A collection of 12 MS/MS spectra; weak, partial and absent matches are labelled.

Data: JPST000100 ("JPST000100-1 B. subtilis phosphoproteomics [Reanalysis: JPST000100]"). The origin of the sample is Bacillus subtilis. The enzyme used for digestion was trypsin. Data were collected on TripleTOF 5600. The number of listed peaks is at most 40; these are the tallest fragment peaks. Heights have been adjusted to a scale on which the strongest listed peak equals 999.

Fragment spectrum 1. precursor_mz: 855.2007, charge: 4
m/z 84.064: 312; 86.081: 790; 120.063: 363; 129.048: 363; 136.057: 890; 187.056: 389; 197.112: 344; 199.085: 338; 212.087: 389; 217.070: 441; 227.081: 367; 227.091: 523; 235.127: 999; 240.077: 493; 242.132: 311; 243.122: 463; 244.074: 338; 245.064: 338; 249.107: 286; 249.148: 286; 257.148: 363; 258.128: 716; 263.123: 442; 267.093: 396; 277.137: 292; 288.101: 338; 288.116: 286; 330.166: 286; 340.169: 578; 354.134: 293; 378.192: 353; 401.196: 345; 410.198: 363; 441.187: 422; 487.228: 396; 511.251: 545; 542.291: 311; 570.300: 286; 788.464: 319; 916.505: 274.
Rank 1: YVFTPEIFMYLEEQQVGAGGEIQLTDAIQK (60%)
Explained peaks:
m/z 84.064: 312 = unknown; 86.081: 790 = unknown; 120.063: 363 = unknown; 129.048: 363 = unknown; 136.057: 890 = unknown; 187.056: 389 = unknown; 197.112: 344 = unknown; 199.085: 338 = unknown; 212.087: 389 = unknown; 217.070: 441 = unknown; 227.081: 367 = unknown; 227.091: 523 = unknown; 235.127: 999 = unknown; 240.077: 493 = unknown; 242.132: 311 = unknown; 243.122: 463 = unknown; 244.074: 338 = unknown; 245.064: 338 = unknown; 249.107: 286 = unknown; 249.148: 286 = unknown; 257.148: 363 = unknown; 258.128: 716 = unknown; 263.123: 442 = unknown; 267.093: 396 = unknown; 277.137: 292 = unknown; 288.101: 338 = unknown; 288.116: 286 = unknown; 330.166: 286 = unknown; 340.169: 578 = unknown; 354.134: 293 = unknown; 378.192: 353 = unknown; 401.196: 345 = unknown; 410.198: 363 = unknown; 441.187: 422 = unknown; 487.228: 396 = unknown; 511.251: 545 = b4; 542.291: 311 = unknown; 570.300: 286 = unknown; 788.464: 319 = y7; 916.505: 274 = y8.

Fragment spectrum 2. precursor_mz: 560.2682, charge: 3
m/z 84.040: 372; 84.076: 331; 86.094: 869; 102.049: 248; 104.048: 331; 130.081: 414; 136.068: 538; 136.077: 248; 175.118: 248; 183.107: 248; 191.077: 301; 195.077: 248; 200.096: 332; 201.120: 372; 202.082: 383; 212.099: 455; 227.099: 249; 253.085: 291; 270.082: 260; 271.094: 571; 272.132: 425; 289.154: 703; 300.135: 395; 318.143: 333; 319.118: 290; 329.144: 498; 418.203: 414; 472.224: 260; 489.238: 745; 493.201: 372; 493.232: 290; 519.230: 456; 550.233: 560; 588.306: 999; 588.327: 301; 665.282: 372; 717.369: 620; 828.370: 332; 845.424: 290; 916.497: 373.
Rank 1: NSSMVLMAQEVAENR (99%)
Precursor mass error: +0.8 ppm | Residues the ladder does not order: N1-S2, S3-V5, L6-A8, Q9-E10, E13-N14
Explained peaks:
m/z 84.040: 372 = unknown; 84.076: 331 = unknown; 86.094: 869 = imm(L/I); 102.049: 248 = unknown; 104.048: 331 = unknown; 130.081: 414 = unknown; 136.068: 538 = unknown; 136.077: 248 = unknown; 175.118: 248 = y1; 183.107: 248 = unknown; 191.077: 301 = unknown; 195.077: 248 = unknown; 200.096: 332 = unknown; 201.120: 372 = unknown; 202.082: 383 = b2; 212.099: 455 = unknown; 227.099: 249 = unknown; 253.085: 291 = unknown; 270.082: 260 = unknown; 271.094: 571 = unknown; 272.132: 425 = y2-NH3; 289.154: 703 = unknown; 300.135: 395 = unknown; 318.143: 333 = unknown; 319.118: 290 = unknown; 329.144: 498 = int. AQE; 418.203: 414 = y3; 472.224: 260 = y4-NH3; 489.238: 745 = y4; 493.201: 372 = unknown; 493.232: 290 = unknown; 519.230: 456 = b5; 550.233: 560 = unknown; 588.306: 999 = y5; 588.327: 301 = unknown; 665.282: 372 = unknown; 717.369: 620 = unknown; 828.370: 332 = y7-NH3; 845.424: 290 = y7; 916.497: 373 = unknown.

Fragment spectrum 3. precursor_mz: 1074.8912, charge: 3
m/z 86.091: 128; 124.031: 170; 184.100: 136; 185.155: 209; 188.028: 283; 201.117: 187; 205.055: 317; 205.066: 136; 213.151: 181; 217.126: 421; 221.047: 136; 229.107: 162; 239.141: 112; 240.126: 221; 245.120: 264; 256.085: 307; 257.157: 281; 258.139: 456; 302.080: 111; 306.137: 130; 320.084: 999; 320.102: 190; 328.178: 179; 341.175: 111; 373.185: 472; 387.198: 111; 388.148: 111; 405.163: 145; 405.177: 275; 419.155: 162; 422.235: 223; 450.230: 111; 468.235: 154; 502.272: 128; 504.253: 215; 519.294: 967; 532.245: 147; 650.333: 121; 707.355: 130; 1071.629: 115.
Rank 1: GM(+15.99)DIVIVTTANTDEEARELLTQVGMPFQK (60%)
Explained peaks:
m/z 86.091: 128 = unknown; 124.031: 170 = unknown; 184.100: 136 = unknown; 185.155: 209 = unknown; 188.028: 283 = unknown; 201.117: 187 = unknown; 205.055: 317 = unknown; 205.066: 136 = b2; 213.151: 181 = unknown; 217.126: 421 = unknown; 221.047: 136 = unknown; 229.107: 162 = unknown; 239.141: 112 = unknown; 240.126: 221 = unknown; 245.120: 264 = unknown; 256.085: 307 = unknown; 257.157: 281 = unknown; 258.139: 456 = unknown; 302.080: 111 = b3-H2O; 306.137: 130 = unknown; 320.084: 999 = unknown; 320.102: 190 = unknown; 328.178: 179 = unknown; 341.175: 111 = unknown; 373.185: 472 = int. PFQ; 387.198: 111 = unknown; 388.148: 111 = unknown; 405.163: 145 = unknown; 405.177: 275 = unknown; 419.155: 162 = unknown; 422.235: 223 = y3; 450.230: 111 = unknown; 468.235: 154 = unknown; 502.272: 128 = y4-NH3; 504.253: 215 = a5; 519.294: 967 = y4; 532.245: 147 = b5; 650.333: 121 = y5; 707.355: 130 = y6; 1071.629: 115 = unknown.

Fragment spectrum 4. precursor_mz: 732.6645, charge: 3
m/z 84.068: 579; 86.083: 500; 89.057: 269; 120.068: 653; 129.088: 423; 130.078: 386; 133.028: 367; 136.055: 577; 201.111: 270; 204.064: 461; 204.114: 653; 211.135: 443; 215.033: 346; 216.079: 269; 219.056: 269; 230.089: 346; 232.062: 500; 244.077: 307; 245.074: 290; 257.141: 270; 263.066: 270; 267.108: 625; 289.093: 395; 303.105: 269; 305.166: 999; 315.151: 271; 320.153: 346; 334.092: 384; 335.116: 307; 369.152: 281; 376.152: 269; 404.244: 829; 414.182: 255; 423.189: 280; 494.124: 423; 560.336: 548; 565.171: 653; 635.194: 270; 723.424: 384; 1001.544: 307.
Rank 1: AC(+57.02)AM(+15.99)DISAAC(+57.02)AGFMYGVVTGK (50%) / AC(+57.02)AMDISAAC(+57.02)AGFM(+15.99)YGVVTGK (5%)
The doubt is over which residue is modified.
Explained peaks (best match):
m/z 84.068: 579 = unknown; 86.083: 500 = unknown; 89.057: 269 = unknown; 120.068: 653 = unknown; 129.088: 423 = unknown; 130.078: 386 = unknown; 133.028: 367 = unknown; 136.055: 577 = unknown; 201.111: 270 = unknown; 204.064: 461 = unknown; 204.114: 653 = unknown; 211.135: 443 = unknown; 215.033: 346 = unknown; 216.079: 269 = unknown; 219.056: 269 = unknown; 230.089: 346 = unknown; 232.062: 500 = unknown; 244.077: 307 = unknown; 245.074: 290 = unknown; 257.141: 270 = unknown; 263.066: 270 = unknown; 267.108: 625 = unknown; 289.093: 395 = unknown; 303.105: 269 = unknown; 305.166: 999 = unknown; 315.151: 271 = unknown; 320.153: 346 = unknown; 334.092: 384 = unknown; 335.116: 307 = unknown; 369.152: 281 = unknown; 376.152: 269 = unknown; 404.244: 829 = y4; 414.182: 255 = unknown; 423.189: 280 = unknown; 494.124: 423 = unknown; 560.336: 548 = y6; 565.171: 653 = b5; 635.194: 270 = unknown; 723.424: 384 = unknown; 1001.544: 307 = unknown.

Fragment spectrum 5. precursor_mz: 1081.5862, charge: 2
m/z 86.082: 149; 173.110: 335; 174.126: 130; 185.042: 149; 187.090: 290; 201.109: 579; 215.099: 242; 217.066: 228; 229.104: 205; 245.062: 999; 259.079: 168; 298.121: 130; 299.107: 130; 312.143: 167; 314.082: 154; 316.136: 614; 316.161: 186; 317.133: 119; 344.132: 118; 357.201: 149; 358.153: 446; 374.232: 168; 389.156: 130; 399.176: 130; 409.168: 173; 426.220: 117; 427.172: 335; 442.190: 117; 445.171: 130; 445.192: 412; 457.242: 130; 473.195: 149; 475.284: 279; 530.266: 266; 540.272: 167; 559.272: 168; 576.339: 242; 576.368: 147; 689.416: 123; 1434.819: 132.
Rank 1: SIDEIVASSVDVEEITTNLK (60%)
Explained peaks:
m/z 86.082: 149 = unknown; 173.110: 335 = unknown; 174.126: 130 = unknown; 185.042: 149 = unknown; 187.090: 290 = unknown; 201.109: 579 = unknown; 215.099: 242 = unknown; 217.066: 228 = unknown; 229.104: 205 = unknown; 245.062: 999 = unknown; 259.079: 168 = unknown; 298.121: 130 = unknown; 299.107: 130 = unknown; 312.143: 167 = unknown; 314.082: 154 = unknown; 316.136: 614 = unknown; 316.161: 186 = unknown; 317.133: 119 = unknown; 344.132: 118 = unknown; 357.201: 149 = unknown; 358.153: 446 = unknown; 374.232: 168 = unknown; 389.156: 130 = unknown; 399.176: 130 = unknown; 409.168: 173 = unknown; 426.220: 117 = unknown; 427.172: 335 = unknown; 442.190: 117 = unknown; 445.171: 130 = unknown; 445.192: 412 = b4; 457.242: 130 = unknown; 473.195: 149 = unknown; 475.284: 279 = y4; 530.266: 266 = unknown; 540.272: 167 = b5-H2O; 559.272: 168 = unknown; 576.339: 242 = y5; 576.368: 147 = unknown; 689.416: 123 = y6; 1434.819: 132 = unknown.

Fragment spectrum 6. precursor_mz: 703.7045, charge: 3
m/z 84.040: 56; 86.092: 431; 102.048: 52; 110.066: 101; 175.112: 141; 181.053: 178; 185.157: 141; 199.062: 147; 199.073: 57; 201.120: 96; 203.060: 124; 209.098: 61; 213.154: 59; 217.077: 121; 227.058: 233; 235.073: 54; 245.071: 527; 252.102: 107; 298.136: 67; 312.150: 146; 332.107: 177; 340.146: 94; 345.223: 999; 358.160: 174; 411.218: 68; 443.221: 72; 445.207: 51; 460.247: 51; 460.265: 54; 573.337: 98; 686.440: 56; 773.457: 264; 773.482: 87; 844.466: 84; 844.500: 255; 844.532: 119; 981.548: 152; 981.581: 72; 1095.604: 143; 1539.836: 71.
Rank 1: EDIVISDELNHASIIDGIR (90%)
Precursor mass error: +7.9 ppm | Residues the ladder does not order: E1-I3, V4-L9, S13-I14, G17-R19
Explained peaks:
m/z 84.040: 56 = unknown; 86.092: 431 = unknown; 102.048: 52 = unknown; 110.066: 101 = unknown; 175.112: 141 = unknown; 181.053: 178 = unknown; 185.157: 141 = unknown; 199.062: 147 = unknown; 199.073: 57 = unknown; 201.120: 96 = unknown; 203.060: 124 = unknown; 209.098: 61 = unknown; 213.154: 59 = unknown; 217.077: 121 = unknown; 227.058: 233 = unknown; 235.073: 54 = unknown; 245.071: 527 = unknown; 252.102: 107 = unknown; 298.136: 67 = unknown; 312.150: 146 = unknown; 332.107: 177 = int. SDE; 340.146: 94 = b3-H2O; 345.223: 999 = y3; 358.160: 174 = b3; 411.218: 68 = unknown; 443.221: 72 = y4-NH3; 445.207: 51 = unknown; 460.247: 51 = y4; 460.265: 54 = unknown; 573.337: 98 = y5; 686.440: 56 = unknown; 773.457: 264 = y7; 773.482: 87 = unknown; 844.466: 84 = unknown; 844.500: 255 = y8; 844.532: 119 = unknown; 981.548: 152 = y9; 981.581: 72 = unknown; 1095.604: 143 = y10; 1539.836: 71 = unknown.

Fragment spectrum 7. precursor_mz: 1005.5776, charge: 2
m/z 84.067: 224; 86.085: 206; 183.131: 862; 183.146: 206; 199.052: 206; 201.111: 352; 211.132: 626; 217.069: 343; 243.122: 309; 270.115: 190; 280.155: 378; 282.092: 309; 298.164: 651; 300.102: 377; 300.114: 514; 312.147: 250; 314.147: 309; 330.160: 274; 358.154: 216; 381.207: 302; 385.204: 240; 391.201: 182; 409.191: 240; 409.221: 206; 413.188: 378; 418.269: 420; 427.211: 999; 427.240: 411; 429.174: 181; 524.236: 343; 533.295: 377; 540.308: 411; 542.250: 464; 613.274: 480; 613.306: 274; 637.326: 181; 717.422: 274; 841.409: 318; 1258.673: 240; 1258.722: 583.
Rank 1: IVPISEIPSDLEAIDIGTK (60%)
Explained peaks:
m/z 84.067: 224 = unknown; 86.085: 206 = unknown; 183.131: 862 = unknown; 183.146: 206 = unknown; 199.052: 206 = unknown; 201.111: 352 = unknown; 211.132: 626 = unknown; 217.069: 343 = unknown; 243.122: 309 = unknown; 270.115: 190 = unknown; 280.155: 378 = unknown; 282.092: 309 = unknown; 298.164: 651 = unknown; 300.102: 377 = unknown; 300.114: 514 = unknown; 312.147: 250 = unknown; 314.147: 309 = unknown; 330.160: 274 = unknown; 358.154: 216 = unknown; 381.207: 302 = unknown; 385.204: 240 = unknown; 391.201: 182 = unknown; 409.191: 240 = unknown; 409.221: 206 = unknown; 413.188: 378 = unknown; 418.269: 420 = y4; 427.211: 999 = unknown; 427.240: 411 = unknown; 429.174: 181 = unknown; 524.236: 343 = unknown; 533.295: 377 = y5; 540.308: 411 = unknown; 542.250: 464 = unknown; 613.274: 480 = unknown; 613.306: 274 = unknown; 637.326: 181 = unknown; 717.422: 274 = y7; 841.409: 318 = unknown; 1258.673: 240 = y12; 1258.722: 583 = unknown.

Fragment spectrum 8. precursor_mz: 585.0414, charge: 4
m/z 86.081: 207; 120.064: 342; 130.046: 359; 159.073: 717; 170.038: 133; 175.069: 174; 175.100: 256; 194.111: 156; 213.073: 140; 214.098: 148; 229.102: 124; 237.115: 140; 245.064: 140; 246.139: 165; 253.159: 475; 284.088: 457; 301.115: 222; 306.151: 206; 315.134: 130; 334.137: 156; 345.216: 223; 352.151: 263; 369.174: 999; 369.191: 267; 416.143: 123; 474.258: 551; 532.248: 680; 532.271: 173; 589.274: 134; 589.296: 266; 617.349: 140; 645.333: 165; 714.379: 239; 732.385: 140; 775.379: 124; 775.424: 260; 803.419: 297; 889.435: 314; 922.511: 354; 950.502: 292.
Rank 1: RPDYISAFWNVVNWDEVAR (90%)
Precursor mass error: +1.1 ppm | Residues the ladder does not order: R1-D3, S6-A7, F8-N13, E16-R19
Explained peaks:
m/z 86.081: 207 = unknown; 120.064: 342 = unknown; 130.046: 359 = unknown; 159.073: 717 = unknown; 170.038: 133 = unknown; 175.069: 174 = unknown; 175.100: 256 = unknown; 194.111: 156 = unknown; 213.073: 140 = unknown; 214.098: 148 = unknown; 229.102: 124 = unknown; 237.115: 140 = unknown; 245.064: 140 = unknown; 246.139: 165 = unknown; 253.159: 475 = unknown; 284.088: 457 = unknown; 301.115: 222 = unknown; 306.151: 206 = unknown; 315.134: 130 = unknown; 334.137: 156 = unknown; 345.216: 223 = unknown; 352.151: 263 = unknown; 369.174: 999 = unknown; 369.191: 267 = b3; 416.143: 123 = unknown; 474.258: 551 = y4; 532.248: 680 = b4; 532.271: 173 = unknown; 589.274: 134 = unknown; 589.296: 266 = y5; 617.349: 140 = unknown; 645.333: 165 = b5; 714.379: 239 = unknown; 732.385: 140 = unknown; 775.379: 124 = y6; 775.424: 260 = unknown; 803.419: 297 = b7; 889.435: 314 = unknown; 922.511: 354 = unknown; 950.502: 292 = unknown.

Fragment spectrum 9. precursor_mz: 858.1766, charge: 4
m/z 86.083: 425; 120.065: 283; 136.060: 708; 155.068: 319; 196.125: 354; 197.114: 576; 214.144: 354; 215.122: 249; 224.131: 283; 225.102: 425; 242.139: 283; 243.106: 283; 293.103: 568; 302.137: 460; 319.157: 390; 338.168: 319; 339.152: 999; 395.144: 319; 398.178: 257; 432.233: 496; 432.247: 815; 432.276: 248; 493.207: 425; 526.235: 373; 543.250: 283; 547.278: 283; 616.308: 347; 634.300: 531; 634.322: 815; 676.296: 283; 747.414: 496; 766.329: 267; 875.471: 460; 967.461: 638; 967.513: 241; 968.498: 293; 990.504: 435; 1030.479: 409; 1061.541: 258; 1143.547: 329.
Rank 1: EAETLEDNQIYELIFAPGFSTADQISDISGR (60%)
Explained peaks:
m/z 86.083: 425 = unknown; 120.065: 283 = unknown; 136.060: 708 = unknown; 155.068: 319 = unknown; 196.125: 354 = unknown; 197.114: 576 = unknown; 214.144: 354 = unknown; 215.122: 249 = unknown; 224.131: 283 = unknown; 225.102: 425 = unknown; 242.139: 283 = unknown; 243.106: 283 = unknown; 293.103: 568 = unknown; 302.137: 460 = a3; 319.157: 390 = unknown; 338.168: 319 = unknown; 339.152: 999 = unknown; 395.144: 319 = unknown; 398.178: 257 = unknown; 432.233: 496 = unknown; 432.247: 815 = unknown; 432.276: 248 = unknown; 493.207: 425 = unknown; 526.235: 373 = unknown; 543.250: 283 = unknown; 547.278: 283 = unknown; 616.308: 347 = y6-H2O; 634.300: 531 = unknown; 634.322: 815 = y6; 676.296: 283 = unknown; 747.414: 496 = y7; 766.329: 267 = unknown; 875.471: 460 = y8; 967.461: 638 = unknown; 967.513: 241 = unknown; 968.498: 293 = unknown; 990.504: 435 = y9; 1030.479: 409 = unknown; 1061.541: 258 = y10; 1143.547: 329 = b10.

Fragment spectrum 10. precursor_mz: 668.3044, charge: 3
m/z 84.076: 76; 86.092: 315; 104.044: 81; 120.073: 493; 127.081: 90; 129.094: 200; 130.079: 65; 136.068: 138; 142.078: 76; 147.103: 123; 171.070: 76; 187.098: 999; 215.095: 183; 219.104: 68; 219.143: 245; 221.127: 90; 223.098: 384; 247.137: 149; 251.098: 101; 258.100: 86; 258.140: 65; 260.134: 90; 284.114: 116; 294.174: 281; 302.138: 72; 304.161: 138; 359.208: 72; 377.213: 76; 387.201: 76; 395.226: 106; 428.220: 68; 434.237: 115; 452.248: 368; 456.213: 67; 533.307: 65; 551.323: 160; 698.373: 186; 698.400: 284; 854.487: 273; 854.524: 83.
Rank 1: DVSYMDS(+79.97)TGLGVFVGTFK (35%) / DVSY(+79.97)MDSTGLGVFVGTFK (30%) / DVSYMDST(+79.97)GLGVFVGTFK (20%)
The doubt is over which residue is modified.
Explained peaks (best match):
m/z 84.076: 76 = unknown; 86.092: 315 = unknown; 104.044: 81 = unknown; 120.073: 493 = unknown; 127.081: 90 = unknown; 129.094: 200 = unknown; 130.079: 65 = unknown; 136.068: 138 = unknown; 142.078: 76 = unknown; 147.103: 123 = unknown; 171.070: 76 = unknown; 187.098: 999 = unknown; 215.095: 183 = unknown; 219.104: 68 = unknown; 219.143: 245 = unknown; 221.127: 90 = unknown; 223.098: 384 = unknown; 247.137: 149 = unknown; 251.098: 101 = unknown; 258.100: 86 = unknown; 258.140: 65 = unknown; 260.134: 90 = unknown; 284.114: 116 = unknown; 294.174: 281 = unknown; 302.138: 72 = b3; 304.161: 138 = unknown; 359.208: 72 = unknown; 377.213: 76 = y3-H2O; 387.201: 76 = unknown; 395.226: 106 = y3; 428.220: 68 = unknown; 434.237: 115 = y4-H2O; 452.248: 368 = y4; 456.213: 67 = unknown; 533.307: 65 = y5-H2O; 551.323: 160 = y5; 698.373: 186 = unknown; 698.400: 284 = y6; 854.487: 273 = y8; 854.524: 83 = unknown.

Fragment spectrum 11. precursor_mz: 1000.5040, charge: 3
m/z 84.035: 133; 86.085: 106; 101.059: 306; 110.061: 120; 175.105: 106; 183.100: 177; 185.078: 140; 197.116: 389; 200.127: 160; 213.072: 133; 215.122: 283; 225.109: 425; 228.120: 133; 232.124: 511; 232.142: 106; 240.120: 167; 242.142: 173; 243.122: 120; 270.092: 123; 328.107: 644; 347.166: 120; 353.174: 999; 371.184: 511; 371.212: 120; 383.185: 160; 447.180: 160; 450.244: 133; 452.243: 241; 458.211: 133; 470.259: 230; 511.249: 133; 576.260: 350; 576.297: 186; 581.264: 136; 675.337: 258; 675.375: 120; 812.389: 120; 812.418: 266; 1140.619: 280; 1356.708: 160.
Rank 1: EIQVVSAIPDDFTDNSQGSAIHVTQDGR (60%)
Explained peaks:
m/z 84.035: 133 = unknown; 86.085: 106 = unknown; 101.059: 306 = unknown; 110.061: 120 = unknown; 175.105: 106 = unknown; 183.100: 177 = unknown; 185.078: 140 = unknown; 197.116: 389 = unknown; 200.127: 160 = unknown; 213.072: 133 = unknown; 215.122: 283 = unknown; 225.109: 425 = unknown; 228.120: 133 = unknown; 232.124: 511 = unknown; 232.142: 106 = y2; 240.120: 167 = unknown; 242.142: 173 = unknown; 243.122: 120 = unknown; 270.092: 123 = unknown; 328.107: 644 = unknown; 347.166: 120 = y3; 353.174: 999 = unknown; 371.184: 511 = unknown; 371.212: 120 = unknown; 383.185: 160 = unknown; 447.180: 160 = unknown; 450.244: 133 = unknown; 452.243: 241 = b4-H2O; 458.211: 133 = unknown; 470.259: 230 = b4; 511.249: 133 = unknown; 576.260: 350 = unknown; 576.297: 186 = unknown; 581.264: 136 = unknown; 675.337: 258 = y6; 675.375: 120 = unknown; 812.389: 120 = y7; 812.418: 266 = unknown; 1140.619: 280 = unknown; 1356.708: 160 = unknown.

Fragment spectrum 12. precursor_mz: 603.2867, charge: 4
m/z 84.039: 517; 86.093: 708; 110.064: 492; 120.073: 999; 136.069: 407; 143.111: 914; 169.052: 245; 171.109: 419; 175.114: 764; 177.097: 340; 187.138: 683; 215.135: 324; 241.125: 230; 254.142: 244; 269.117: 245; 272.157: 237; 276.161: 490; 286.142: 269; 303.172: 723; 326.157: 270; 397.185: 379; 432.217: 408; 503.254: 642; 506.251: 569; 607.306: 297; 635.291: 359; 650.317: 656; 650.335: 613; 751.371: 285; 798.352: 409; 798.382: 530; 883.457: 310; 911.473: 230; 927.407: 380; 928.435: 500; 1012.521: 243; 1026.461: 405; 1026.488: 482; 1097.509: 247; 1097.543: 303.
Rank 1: YWREYLEGFEGQTTFAEQR (99%)
Precursor mass error: +6.3 ppm | Residues the ladder does not order: Y1-R3, L6-G8, F9-T13, Q18-R19
Explained peaks:
m/z 84.039: 517 = unknown; 86.093: 708 = unknown; 110.064: 492 = unknown; 120.073: 999 = unknown; 136.069: 407 = unknown; 143.111: 914 = unknown; 169.052: 245 = unknown; 171.109: 419 = unknown; 175.114: 764 = unknown; 177.097: 340 = unknown; 187.138: 683 = unknown; 215.135: 324 = unknown; 241.125: 230 = unknown; 254.142: 244 = unknown; 269.117: 245 = unknown; 272.157: 237 = unknown; 276.161: 490 = unknown; 286.142: 269 = unknown; 303.172: 723 = y2; 326.157: 270 = unknown; 397.185: 379 = unknown; 432.217: 408 = y3; 503.254: 642 = y4; 506.251: 569 = b3; 607.306: 297 = unknown; 635.291: 359 = b4; 650.317: 656 = y5; 650.335: 613 = unknown; 751.371: 285 = y6; 798.352: 409 = b5; 798.382: 530 = y14-NH3++; 883.457: 310 = unknown; 911.473: 230 = unknown; 927.407: 380 = unknown; 928.435: 500 = unknown; 1012.521: 243 = unknown; 1026.461: 405 = unknown; 1026.488: 482 = unknown; 1097.509: 247 = b8; 1097.543: 303 = unknown.